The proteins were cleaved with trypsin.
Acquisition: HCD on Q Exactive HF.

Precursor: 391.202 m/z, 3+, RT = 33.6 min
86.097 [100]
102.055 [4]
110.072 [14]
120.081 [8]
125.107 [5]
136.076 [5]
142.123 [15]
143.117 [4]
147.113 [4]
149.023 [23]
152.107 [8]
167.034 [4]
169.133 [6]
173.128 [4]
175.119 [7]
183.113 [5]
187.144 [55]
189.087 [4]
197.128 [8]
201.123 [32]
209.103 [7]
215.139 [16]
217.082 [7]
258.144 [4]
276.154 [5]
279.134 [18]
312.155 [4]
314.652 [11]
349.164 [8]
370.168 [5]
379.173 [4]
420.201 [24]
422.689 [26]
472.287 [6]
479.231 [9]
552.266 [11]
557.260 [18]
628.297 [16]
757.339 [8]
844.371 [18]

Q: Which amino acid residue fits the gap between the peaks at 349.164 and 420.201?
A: Spacing 71.037 -> alanine (A), residue mass 71.037.

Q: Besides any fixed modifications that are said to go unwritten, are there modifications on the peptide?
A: Negative.

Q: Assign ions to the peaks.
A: 175.12: y_1+; 349.16: y_3+; 420.20: y_4+; 557.26: y_5+; 279.13: y_5++; 628.30: y_6+; 314.65: y_6++; 757.34: y_7+; 379.17: y_7++; 844.37: y_8+; 422.69: y_8++; 479.23: y_9++; 215.14: b_2+; 370.17: y_7-H2O++; 197.13: b_2-H2O+; 187.14: a_2+; 173.13: internal LS-CO; 183.11: internal LS-H2O; 189.09: internal SE-CO; 201.12: internal LS; 209.10: internal AH; 217.08: internal SE; 86.10: Imm-L/I; 102.06: Imm-E; 110.07: Imm-H

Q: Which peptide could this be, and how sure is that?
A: {"LTLSEAHAACR": "confident, 99%"}

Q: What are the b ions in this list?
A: b2.

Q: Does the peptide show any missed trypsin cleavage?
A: Zero.